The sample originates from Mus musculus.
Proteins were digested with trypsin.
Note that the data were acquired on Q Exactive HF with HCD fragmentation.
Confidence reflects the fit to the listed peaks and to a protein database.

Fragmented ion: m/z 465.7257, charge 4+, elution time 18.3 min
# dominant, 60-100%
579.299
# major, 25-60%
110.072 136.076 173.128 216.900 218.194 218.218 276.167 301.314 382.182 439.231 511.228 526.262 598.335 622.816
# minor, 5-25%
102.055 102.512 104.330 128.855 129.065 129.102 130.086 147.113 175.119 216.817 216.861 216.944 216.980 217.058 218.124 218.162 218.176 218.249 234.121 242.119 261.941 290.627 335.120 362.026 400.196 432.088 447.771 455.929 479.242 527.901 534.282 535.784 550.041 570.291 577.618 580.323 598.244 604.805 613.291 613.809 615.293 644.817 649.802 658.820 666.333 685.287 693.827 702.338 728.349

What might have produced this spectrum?
ENRESSSLRTSSSYTR (confidence 0.99)

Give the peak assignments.
a1 102.055; immonium Y 136.076; y1 175.119; y2 276.167; b3-H2O 382.182; b3 400.196; y3 439.231; y8^2 479.242; b4-H2O 511.228; y4 526.262; y9^2 535.784; y10-H2O^2 570.291; y15^3 577.618; y10^2 579.299; y5 613.291; y11-H2O^2 613.809; b11-H2O^2 615.293; y11^2 622.816; b12-H2O^2 658.820; y12^2 666.333; b6-H2O 685.287